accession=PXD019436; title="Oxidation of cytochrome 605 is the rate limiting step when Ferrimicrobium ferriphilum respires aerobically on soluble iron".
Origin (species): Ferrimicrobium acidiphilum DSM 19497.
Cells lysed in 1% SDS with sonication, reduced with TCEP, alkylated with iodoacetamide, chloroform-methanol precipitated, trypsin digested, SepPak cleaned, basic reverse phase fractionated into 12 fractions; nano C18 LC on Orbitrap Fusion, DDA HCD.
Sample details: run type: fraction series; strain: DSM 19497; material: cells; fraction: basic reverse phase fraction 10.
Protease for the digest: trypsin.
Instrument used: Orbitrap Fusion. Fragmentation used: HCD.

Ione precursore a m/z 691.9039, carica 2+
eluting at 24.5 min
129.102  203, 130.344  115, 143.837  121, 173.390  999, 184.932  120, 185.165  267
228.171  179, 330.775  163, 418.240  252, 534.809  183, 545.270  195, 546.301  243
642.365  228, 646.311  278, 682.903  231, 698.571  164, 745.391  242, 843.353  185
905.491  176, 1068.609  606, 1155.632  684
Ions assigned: 228.17 = b2, 534.81 = y10++, 545.27 = y5, 642.37 = y12++, 646.31 = y6, 682.90 = parent-H2O++, 745.39 = y7, 1068.61 = y10, 1155.63 = y11
Candidate peptides:
1. VKSPLLVTPGSER, 99%
Elemental formula: C61H107N17O19
Calculated mass: 1381.7929 Da
Matched intensity: 48%
Protein: aconitate hydratase (acoA3, A0A0D8FRU2)
Location: 388-400
Measured neutral mass: 1381.793 Da